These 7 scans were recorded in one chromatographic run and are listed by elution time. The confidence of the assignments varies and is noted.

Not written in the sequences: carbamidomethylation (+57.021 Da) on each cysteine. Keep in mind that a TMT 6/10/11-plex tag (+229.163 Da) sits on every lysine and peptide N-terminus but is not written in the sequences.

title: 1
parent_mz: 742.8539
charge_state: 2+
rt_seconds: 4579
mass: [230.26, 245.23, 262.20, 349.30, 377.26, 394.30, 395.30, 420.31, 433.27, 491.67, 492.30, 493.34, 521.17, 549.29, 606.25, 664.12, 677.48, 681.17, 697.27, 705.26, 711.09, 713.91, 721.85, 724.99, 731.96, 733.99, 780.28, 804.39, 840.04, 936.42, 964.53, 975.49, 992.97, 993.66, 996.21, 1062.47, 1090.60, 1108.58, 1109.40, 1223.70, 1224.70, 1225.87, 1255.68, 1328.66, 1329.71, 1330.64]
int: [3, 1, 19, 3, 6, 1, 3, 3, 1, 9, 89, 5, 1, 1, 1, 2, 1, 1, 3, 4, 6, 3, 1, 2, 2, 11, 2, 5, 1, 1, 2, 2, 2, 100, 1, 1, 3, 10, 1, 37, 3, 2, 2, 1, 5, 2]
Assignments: {"y2": 262.20, "y10": 993.66, "b2": 492.30, "b3": 549.29, "b6": 804.39, "b7": 964.53, "b10": 1223.70, "y10-H2O": 975.49, "a1": 349.30, "b9 or y11": 1108.58, "prec-H2O^2+": 733.99, "b2 13C": 493.34, "b10 13C": 1224.70}
ID: FN(deam)GGVVCGSDSR 99%
Precursor mass error: +0.3 ppm; Order not shown by the fragments: F1-N2, G4-V6, G8-D10, S11-R12

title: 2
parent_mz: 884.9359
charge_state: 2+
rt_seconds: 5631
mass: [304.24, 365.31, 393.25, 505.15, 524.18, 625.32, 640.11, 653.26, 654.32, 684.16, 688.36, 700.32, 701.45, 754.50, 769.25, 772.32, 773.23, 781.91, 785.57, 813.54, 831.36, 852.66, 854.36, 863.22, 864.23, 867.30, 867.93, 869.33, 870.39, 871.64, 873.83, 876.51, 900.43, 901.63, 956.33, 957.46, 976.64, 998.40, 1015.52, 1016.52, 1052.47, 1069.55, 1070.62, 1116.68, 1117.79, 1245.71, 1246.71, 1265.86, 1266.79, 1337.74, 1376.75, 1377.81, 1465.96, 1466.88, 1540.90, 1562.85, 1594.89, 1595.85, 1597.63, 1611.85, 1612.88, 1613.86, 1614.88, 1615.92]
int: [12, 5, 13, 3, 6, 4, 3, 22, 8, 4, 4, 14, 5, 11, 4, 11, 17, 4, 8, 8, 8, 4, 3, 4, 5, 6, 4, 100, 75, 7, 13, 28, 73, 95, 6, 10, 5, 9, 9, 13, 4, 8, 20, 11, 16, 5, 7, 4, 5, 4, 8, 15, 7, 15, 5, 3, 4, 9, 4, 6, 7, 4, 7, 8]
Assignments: {"y2": 304.24, "y6": 700.32, "y7": 813.54, "y8": 900.43, "y9": 1015.52, "y10": 1116.68, "y11": 1245.71, "y12": 1376.75, "b1": 393.25, "b2": 524.18, "b3": 653.26, "b4": 754.50, "b5": 869.33, "b6": 956.33, "b7": 1069.55, "b9": 1265.86, "b11": 1465.96, "b12": 1594.89, "y9-NH3": 998.40, "b7-NH3": 1052.47, "a1": 365.31, "a3": 625.32, "b3 13C": 654.32, "y6 13C": 701.45}
ID: YMETN(deam)SLPVAEER 99%
Precursor mass error: +1.2 ppm; Order not shown by the fragments: P8-V9, A10-E11

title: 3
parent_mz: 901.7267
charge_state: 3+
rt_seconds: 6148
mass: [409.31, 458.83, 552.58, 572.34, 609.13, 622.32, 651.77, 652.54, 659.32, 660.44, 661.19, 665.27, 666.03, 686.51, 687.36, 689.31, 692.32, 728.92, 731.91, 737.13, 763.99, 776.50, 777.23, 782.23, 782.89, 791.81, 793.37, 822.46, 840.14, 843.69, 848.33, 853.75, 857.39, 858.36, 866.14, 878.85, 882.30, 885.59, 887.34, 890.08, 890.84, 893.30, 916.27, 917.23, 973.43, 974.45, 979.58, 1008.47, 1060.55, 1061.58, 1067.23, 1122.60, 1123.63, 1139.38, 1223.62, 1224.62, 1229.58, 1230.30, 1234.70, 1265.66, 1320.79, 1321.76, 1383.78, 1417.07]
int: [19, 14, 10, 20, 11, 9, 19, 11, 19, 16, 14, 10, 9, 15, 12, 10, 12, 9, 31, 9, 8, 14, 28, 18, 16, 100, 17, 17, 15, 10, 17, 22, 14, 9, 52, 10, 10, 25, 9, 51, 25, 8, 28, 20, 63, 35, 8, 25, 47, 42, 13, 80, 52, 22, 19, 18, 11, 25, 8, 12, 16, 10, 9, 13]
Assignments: {"y3": 409.31, "y4": 572.34, "y5": 659.32, "y7^2+": 458.83, "y8": 973.43, "y9": 1060.55, "y10": 1223.62, "y11^2+": 692.32, "y13^2+": 791.81, "y14^2+": 848.33, "b4": 622.32, "b8": 1008.47, "b9": 1122.60, "b11": 1320.79, "b13^2+": 822.46, "b14^2+": 866.14, "b20^2+": 1229.58, "y15-H2O^2+": 890.08, "b12-H2O^2+": 731.91, "b15-H2O^2+": 885.59, "y8 13C": 974.45, "b9 13C": 1123.63, "y10 13C": 1224.62, "b11 13C": 1321.76}
ID: GYN(deam)GGLDTNPTCYSGPCSYYAR 90%
Precursor mass error: +0.1 ppm; Order not shown by the fragments: G1-G4, G5-T8, P10-T11, P16-C17, A21-R22

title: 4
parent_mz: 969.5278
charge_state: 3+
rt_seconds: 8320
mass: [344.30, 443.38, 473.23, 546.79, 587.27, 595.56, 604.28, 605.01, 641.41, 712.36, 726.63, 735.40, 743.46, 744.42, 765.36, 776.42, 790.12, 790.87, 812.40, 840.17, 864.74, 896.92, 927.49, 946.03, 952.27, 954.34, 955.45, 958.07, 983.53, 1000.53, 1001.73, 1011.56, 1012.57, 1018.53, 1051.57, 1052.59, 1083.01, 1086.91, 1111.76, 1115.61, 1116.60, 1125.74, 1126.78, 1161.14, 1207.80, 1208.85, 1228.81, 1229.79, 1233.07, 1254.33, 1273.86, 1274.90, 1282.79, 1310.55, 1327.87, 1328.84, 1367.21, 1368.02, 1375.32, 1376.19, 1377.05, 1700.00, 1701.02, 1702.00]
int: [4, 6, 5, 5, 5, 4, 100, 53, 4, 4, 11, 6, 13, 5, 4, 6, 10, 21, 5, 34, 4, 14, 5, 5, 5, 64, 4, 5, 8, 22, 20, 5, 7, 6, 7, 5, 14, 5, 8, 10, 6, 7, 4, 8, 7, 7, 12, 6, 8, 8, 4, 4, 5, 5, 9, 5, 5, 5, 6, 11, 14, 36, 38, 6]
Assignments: {"y5": 587.27, "y7": 743.46, "y9": 1000.53, "y10": 1115.61, "y11": 1228.81, "y12": 1327.87, "y15": 1700.00, "y17^2+": 1086.91, "y19^2+": 1233.07, "b1": 344.30, "b2": 443.38, "b4": 735.40, "b6": 1207.80, "b6^2+": 604.28, "b9^2+": 790.87, "b10^2+": 840.17, "b11^2+": 896.92, "b12^2+": 954.34, "b14^2+": 1083.01, "b19^2+": 1310.55, "y9-NH3": 983.53, "b8^2+ or y7-NH3": 726.63, "y7 13C": 744.42, "y10 13C": 1116.60, "b6 13C": 1208.85, "y11 13C": 1229.79, "y12 13C": 1328.84, "y15 13C": 1701.02}
ID: NVYEKDPFQVLDQEGVGQ(deam)LIR 65%; alternatively NVYEKDPFQVLDQ(deam)EGVGQLIR 25%

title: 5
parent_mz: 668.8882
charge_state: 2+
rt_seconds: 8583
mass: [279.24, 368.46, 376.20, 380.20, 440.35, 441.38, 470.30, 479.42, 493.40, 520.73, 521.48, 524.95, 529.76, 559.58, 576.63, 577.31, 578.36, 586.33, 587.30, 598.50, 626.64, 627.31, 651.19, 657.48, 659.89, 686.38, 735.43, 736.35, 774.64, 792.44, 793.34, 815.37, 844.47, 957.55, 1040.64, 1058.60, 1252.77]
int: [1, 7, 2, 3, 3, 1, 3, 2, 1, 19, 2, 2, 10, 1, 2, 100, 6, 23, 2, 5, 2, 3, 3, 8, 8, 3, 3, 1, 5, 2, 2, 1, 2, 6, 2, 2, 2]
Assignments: {"y2": 279.24, "y3": 380.20, "b4": 587.30, "b5": 686.38, "b7": 844.47, "b8": 957.55, "b9": 1058.60, "y5-NH3": 577.31, "prec-H2O^2+": 659.89, "y5-NH3 13C": 578.36}
ID: ATNAVGTITLF 90%
Precursor mass error: +1.3 ppm; Order not shown by the fragments: A1-A4, G6-T7, L10-F11

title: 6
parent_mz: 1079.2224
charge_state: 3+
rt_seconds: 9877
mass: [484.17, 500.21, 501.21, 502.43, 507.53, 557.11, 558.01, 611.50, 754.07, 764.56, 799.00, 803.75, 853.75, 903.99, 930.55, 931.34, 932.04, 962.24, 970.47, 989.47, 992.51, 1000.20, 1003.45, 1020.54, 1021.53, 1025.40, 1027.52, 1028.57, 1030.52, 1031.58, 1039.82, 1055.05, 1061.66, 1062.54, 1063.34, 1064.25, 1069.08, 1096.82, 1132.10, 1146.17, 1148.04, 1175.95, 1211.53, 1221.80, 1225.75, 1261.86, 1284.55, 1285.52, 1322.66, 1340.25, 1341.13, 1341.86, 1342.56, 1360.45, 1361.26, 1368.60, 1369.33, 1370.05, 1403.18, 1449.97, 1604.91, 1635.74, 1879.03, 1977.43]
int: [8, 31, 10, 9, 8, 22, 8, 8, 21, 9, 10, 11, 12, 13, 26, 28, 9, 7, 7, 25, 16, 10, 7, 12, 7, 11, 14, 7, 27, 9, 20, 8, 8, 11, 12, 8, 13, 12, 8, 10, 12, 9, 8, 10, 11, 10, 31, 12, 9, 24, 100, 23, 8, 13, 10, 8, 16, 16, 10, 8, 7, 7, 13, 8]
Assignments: {"y4": 500.21, "y5": 557.11, "y9": 1027.52, "b10": 1221.80, "b10^2+": 611.50, "b14": 1604.91, "b15^2+": 853.75, "b16^2+": 903.99, "b19^2+": 1039.82, "b24^2+": 1340.25, "b25^2+": 1368.60, "b17-H2O^2+": 930.55, "b19-H2O^2+": 1030.52, "b8-H2O or b18^2+": 989.47, "y5 13C": 558.01, "y9 13C": 1028.57}
ID: GMTTTQASTLVQGVTTAVTMTQQLGPQQQ 60%

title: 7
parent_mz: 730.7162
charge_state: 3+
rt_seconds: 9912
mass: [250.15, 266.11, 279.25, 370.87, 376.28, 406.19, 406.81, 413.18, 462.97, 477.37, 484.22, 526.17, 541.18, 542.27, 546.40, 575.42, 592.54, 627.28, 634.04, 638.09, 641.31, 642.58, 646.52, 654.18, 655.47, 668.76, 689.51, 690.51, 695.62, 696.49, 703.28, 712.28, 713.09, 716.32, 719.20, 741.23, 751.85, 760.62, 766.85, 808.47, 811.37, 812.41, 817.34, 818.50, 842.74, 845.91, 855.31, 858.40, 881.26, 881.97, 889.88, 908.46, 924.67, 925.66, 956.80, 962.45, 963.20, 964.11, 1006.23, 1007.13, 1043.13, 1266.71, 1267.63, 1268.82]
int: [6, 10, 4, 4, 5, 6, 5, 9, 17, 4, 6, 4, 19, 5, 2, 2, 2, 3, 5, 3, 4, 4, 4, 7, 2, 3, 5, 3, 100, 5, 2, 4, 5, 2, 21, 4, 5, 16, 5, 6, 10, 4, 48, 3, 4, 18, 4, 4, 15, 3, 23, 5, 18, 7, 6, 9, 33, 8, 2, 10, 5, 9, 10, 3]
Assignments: {"y2": 266.11, "y3": 413.18, "y4": 526.17, "y5": 654.18, "y11": 1266.71, "b5": 641.31, "b7": 811.37, "b8": 924.67, "b8^2+": 462.97, "b16^2+": 889.88, "b17^2+": 963.20, "y8-NH3": 908.46, "b7 13C": 812.41}
ID: GPVTGVAIPEDASLQLFSC 90%
Precursor mass error: +1.2 ppm; Order not shown by the fragments: G1-G5, V6-A7, P9-L14, S18-C19

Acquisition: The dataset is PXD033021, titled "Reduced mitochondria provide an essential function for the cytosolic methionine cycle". This one is from Paratrimastix pyriformis. Conditions of this sample: material: cells; tmt channels: differential centrifugation subcellular fractions (LOPIT). Digested with trypsin. How were the spectra acquired? On Orbitrap Fusion, using CID. Fragment masses are of low resolution, good to about 0.5 m/z.